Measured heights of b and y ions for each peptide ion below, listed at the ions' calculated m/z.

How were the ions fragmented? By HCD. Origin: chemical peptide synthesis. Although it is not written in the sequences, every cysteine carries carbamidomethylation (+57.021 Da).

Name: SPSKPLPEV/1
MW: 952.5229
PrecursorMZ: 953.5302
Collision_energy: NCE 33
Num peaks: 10
185.09 21 b2
272.12 12 b3
344.18 100 y3
400.22 30 b4
497.27 9 b5
554.32 20 y5
610.36 42 b6
682.41 8 y6
836.45 4 b8
866.50 4 y8

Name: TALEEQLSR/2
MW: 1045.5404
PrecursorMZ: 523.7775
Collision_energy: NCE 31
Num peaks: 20
173.09 71 b2
175.12 6 y1
252.15 1 y4^2
262.15 14 y2
286.18 14 b3
316.67 1 y5^2
375.24 13 y3
381.19 1 y6^2
415.22 4 b4
437.74 12 y7^2
473.25 1 y8^2
503.29 24 y4
544.26 1 b5
632.34 73 y5
672.32 1 b6
761.38 100 y6
785.40 1 b7
872.44 1 b8
874.46 88 y7
945.50 9 y8

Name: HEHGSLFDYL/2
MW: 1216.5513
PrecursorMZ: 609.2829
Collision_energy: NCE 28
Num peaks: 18
132.10 6 y1
267.11 3 b2
274.61 1 b5^2
295.17 22 y2
331.16 7 b6^2
404.17 3 b3
404.69 7 b7^2
410.19 2 y3
461.19 2 b4
462.20 100 b8^2
543.74 16 b9^2
548.22 6 b5
557.26 1 y4
661.31 15 b6
808.37 15 b7
923.40 71 b8
951.46 1 y8
1086.46 12 b9

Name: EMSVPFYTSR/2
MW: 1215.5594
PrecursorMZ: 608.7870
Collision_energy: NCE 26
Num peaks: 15
175.12 1 y1
261.09 6 b2
262.15 1 y2
348.12 6 b3
363.20 2 y3
385.70 19 y6^2
435.23 1 y7^2
447.19 1 b4
526.26 3 y4
544.27 1 y9^2
673.33 3 y5
770.38 100 y6
869.45 4 y7
956.48 16 y8
1087.52 1 y9

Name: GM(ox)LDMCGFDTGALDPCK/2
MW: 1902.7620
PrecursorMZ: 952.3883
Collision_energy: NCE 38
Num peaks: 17
147.11 3 y1
205.06 36 b2
307.14 26 y2
318.15 5 b3
404.20 100 y3
433.18 8 b4
519.22 12 y4
564.22 1 b5
632.31 4 y5
703.34 3 y6
760.37 8 y7
861.41 7 y8
976.44 6 y9
1123.51 1 y10
1180.53 6 y11
1340.56 3 y12
1471.60 1 y13

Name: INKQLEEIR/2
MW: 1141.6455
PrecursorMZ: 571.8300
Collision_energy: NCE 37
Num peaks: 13
175.12 43 y1
228.13 12 b2
288.20 59 y2
356.23 5 b3
417.25 18 y3
458.27 16 y7^2
484.29 9 b4
515.29 10 y8^2
546.29 35 y4
659.37 100 y5
787.43 99 y6
915.53 54 y7
1029.57 18 y8